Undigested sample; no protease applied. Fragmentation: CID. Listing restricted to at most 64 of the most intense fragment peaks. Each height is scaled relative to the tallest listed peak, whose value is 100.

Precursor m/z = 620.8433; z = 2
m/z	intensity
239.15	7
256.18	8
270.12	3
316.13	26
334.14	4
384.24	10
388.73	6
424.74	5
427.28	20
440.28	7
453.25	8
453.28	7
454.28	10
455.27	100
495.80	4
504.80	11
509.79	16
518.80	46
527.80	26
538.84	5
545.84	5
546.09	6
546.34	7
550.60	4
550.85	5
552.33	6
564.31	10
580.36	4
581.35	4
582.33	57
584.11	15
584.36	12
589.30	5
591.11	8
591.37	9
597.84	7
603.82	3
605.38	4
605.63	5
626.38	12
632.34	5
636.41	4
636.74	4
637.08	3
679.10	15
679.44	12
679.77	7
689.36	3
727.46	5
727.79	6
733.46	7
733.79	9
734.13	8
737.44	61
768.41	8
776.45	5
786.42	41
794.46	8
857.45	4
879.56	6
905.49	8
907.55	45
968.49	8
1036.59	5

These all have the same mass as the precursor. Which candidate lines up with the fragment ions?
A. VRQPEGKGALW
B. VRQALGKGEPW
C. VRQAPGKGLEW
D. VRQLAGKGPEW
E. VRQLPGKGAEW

Answer: C
Matching the b and y ions to the spectrum gives 5 for A, 7 for B, 15 for C, 8 for D and 8 for E.

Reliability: very strong, 99%
Matched peaks: [(334.14, "y2"), (632.34, "y5"), (689.36, "y6"), (786.42, "y7"), (857.45, "y8"), (256.18, "b2"), (384.24, "b3"), (455.27, "b4"), (552.33, "b5"), (737.44, "b7"), (794.46, "b8"), (907.55, "b9"), (454.28, "b9^2"), (1036.59, "b10"), (518.80, "b10^2"), (316.13, "y2-H2O"), (768.41, "y7-H2O"), (968.49, "y9-NH3"), (239.15, "b2-NH3"), (776.45, "b8-H2O"), (388.73, "b8-H2O^2"), (509.79, "b10-H2O^2"), (427.28, "a4"), (879.56, "a9"), (453.28, "internal-PGKGL"), (582.33, "internal-PGKGLE")]